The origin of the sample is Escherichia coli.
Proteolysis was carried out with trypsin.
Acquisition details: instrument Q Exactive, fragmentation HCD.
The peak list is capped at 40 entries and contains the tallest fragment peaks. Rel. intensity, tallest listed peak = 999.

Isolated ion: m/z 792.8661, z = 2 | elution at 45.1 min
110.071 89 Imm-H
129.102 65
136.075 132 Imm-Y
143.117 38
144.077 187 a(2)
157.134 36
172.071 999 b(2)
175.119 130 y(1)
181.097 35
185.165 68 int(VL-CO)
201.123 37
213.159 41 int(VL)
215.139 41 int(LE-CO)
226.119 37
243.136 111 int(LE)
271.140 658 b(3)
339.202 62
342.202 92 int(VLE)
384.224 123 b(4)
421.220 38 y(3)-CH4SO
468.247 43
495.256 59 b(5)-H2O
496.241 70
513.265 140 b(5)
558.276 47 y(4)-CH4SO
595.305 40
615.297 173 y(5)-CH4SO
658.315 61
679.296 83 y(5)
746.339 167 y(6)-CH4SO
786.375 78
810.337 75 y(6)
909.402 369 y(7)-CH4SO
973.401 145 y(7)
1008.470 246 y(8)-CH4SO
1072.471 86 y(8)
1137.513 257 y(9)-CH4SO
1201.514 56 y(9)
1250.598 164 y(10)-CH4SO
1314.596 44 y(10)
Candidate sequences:
1) (cam)-GGVLEVYMGHYM(ox)R	0.65
2) none of these	0.35